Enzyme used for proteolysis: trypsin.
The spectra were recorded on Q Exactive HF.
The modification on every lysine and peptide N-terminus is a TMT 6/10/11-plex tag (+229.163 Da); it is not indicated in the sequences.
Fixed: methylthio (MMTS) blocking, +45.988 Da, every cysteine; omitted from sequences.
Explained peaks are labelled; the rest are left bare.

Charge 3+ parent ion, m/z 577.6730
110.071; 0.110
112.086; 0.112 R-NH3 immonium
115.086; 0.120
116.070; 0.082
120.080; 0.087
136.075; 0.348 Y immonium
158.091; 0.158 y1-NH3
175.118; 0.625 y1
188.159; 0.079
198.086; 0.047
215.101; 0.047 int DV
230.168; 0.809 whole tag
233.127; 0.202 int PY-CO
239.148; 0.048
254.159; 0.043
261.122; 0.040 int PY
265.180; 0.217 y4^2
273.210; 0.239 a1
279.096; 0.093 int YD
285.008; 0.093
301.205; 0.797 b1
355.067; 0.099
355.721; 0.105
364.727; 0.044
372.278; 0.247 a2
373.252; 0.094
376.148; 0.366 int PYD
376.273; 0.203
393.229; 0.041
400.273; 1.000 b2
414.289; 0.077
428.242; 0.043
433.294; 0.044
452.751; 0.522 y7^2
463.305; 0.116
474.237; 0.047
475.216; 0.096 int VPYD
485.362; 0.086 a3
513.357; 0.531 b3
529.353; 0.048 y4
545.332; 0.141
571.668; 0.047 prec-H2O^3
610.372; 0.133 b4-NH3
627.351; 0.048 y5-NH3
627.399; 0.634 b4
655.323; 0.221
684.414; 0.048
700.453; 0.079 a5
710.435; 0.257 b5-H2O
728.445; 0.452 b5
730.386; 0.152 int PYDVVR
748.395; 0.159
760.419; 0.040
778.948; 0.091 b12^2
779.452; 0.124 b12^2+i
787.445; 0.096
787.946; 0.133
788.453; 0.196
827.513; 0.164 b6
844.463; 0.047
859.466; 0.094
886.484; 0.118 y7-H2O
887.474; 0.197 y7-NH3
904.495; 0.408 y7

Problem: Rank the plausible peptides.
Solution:
1. AVINTVPYDVVRR | 99%

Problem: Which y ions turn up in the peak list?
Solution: y1, y4 and y7.